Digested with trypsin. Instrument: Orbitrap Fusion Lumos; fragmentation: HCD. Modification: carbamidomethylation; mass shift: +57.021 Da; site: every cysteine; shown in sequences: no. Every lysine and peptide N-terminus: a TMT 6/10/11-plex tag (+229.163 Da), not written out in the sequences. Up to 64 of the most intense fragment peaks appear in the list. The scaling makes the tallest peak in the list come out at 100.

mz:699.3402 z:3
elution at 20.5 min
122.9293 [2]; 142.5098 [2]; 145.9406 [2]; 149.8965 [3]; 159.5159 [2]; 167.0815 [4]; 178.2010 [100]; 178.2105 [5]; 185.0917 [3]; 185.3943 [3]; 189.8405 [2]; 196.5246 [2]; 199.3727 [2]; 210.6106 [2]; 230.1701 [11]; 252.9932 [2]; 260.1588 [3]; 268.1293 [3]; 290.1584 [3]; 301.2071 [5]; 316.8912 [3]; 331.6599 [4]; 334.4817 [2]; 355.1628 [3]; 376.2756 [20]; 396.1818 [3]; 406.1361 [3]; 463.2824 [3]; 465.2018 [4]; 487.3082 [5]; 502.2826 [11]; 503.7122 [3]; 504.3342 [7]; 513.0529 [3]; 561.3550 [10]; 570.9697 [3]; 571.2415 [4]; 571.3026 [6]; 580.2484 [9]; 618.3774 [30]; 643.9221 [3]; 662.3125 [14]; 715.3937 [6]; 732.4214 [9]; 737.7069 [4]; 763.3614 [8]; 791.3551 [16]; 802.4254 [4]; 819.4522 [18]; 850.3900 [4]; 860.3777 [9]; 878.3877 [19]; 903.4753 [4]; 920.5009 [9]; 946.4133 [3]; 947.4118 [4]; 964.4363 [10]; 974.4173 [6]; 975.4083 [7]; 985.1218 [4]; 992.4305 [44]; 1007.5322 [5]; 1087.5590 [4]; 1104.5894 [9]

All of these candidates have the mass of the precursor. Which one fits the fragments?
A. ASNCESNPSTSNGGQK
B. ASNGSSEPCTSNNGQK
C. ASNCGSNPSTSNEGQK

A, i.e. ASNCESNPSTSNGGQK. Matched b and y fragment ions: 15 for A, 5 for B and 6 for C.

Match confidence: near certain
Annotation: 167.0815: internal PS-H2O | 185.0917: internal PS | 230.1701: whole tag | 301.2071: b1 | 376.2756: y1 | 487.3082: y2-NH3 | 502.2826: b3 | 504.3342: y2 | 561.3550: y3 | 618.3774: y4 | 662.3125: b4 | 715.3937: y5-NH3 | 732.4214: y5 | 763.3614: a5 | 791.3551: b5 | 802.4254: y6-NH3 | 819.4522: y6 | 850.3900: a6 | 860.3777: b6-H2O | 878.3877: b6 | 903.4753: y7-NH3 | 920.5009: y7 | 964.4363: a7 | 974.4173: b7-H2O | 975.4083: b7-NH3 | 992.4305: b7 | 1007.5322: y8 | 1087.5590: y9-NH3 | 1104.5894: y9